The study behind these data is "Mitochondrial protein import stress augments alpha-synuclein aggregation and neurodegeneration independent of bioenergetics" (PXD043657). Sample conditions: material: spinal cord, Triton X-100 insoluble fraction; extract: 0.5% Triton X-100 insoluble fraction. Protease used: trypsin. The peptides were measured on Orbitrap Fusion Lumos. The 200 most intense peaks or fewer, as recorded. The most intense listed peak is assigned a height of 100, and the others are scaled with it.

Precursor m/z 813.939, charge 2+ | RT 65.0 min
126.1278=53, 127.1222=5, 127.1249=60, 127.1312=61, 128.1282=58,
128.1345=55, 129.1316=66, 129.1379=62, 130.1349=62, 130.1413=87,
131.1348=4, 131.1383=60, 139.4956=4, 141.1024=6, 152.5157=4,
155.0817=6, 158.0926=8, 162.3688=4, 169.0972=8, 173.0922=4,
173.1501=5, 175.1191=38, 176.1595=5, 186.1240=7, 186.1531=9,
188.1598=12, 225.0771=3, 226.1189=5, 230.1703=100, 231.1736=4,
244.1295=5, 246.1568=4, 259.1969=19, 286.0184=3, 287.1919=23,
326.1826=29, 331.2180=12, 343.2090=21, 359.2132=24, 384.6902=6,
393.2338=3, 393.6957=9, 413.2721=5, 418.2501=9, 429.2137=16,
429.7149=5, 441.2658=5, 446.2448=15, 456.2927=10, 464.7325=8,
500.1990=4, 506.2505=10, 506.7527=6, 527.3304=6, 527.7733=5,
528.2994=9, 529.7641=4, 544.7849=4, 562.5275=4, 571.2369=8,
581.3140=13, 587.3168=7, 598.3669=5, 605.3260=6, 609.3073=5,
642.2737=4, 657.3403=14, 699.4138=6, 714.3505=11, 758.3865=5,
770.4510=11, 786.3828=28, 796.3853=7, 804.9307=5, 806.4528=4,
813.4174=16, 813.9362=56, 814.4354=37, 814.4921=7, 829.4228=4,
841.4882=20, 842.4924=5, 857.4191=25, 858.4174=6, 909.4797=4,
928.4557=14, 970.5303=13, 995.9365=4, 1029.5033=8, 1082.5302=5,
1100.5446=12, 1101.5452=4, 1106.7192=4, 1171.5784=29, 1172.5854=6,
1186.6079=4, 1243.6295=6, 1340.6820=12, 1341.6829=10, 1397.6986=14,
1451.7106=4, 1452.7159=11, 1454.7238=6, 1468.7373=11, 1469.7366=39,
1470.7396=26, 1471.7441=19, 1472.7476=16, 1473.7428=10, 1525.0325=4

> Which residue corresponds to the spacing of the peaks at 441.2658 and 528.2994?
The gap is 87.0336, which matches serine (S), residue mass 87.0320.

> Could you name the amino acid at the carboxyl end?
The residue is arginine (R).

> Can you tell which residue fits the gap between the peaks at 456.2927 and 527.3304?
It works out to 71.0377, which fits alanine (A) (residue mass 71.0371).

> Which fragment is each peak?
175.1191 is y1 +R; 246.1568 is y2 +A; 343.2090 is y3 +P; 456.2927 is y4 +L; 527.3304 is y5 +A; 598.3669 is y6 +A; 699.4138 is y7 +T; 770.4510 is y8 +A; 841.4882 is y9 +A; 970.5303 is y10 +E; 1186.6079 is y12 +SE; 1243.6295 is y13 +G; 1340.6820 is y14 +P; 287.1919 is b1 +[TMT6plex]-G; 441.2658 is b3 +PG; 528.2994 is b4 +S; 657.3403 is b5 +E; 786.3828 is b6 +E; 857.4191 is b7 +A; 928.4557 is b8 +A; 1029.5033 is b9 +T; 1100.5446 is b10 +A; 1171.5784 is b11 +A; 158.0926 is y1-NH3; 326.1826 is y3-NH3; 1082.5302 is b10-H2O; 259.1969 is a1; 413.2721 is a3; 758.3865 is a6; 829.4228 is a7; 804.9307 is p-H2O²⁺; 813.9362 is p²⁺; 141.1024 is PA-CO internal; 155.0817 is PG internal; 169.0972 is PA internal; 173.0922 is AT internal; 226.1189 is AAT-H2O internal; 244.1295 is AAT internal; 500.1990 is PGSEE internal; 571.2369 is PGSEEA internal; 230.1703 is tag ion; 126.1278 is tag reporter; 127.1222 is tag reporter; 127.1249 is tag reporter; 127.1312 is tag reporter; 128.1282 is tag reporter; 128.1345 is tag reporter; 129.1316 is tag reporter; 129.1379 is tag reporter; 130.1349 is tag reporter; 130.1413 is tag reporter; 131.1348 is tag reporter; 131.1383 is tag reporter; 231.1736 is tag ion isotope; 814.4354 is p²⁺ isotope; 842.4924 is y9 isotope; 858.4174 is b7 isotope; 1101.5452 is b10 isotope; 1172.5854 is b11 isotope; 1341.6829 is y14 isotope

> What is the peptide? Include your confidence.
[TMT6plex]-GPGSEEAATAALPAR
P(correct): 99%

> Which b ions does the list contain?
b1, b3, b4, b5, b6, b7, b8, b9, b10 and b11.

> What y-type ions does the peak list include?
y1, y2, y3, y4, y5, y6, y7, y8, y9, y10, y12, y13 and y14.

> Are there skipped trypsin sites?
The peptide contains none.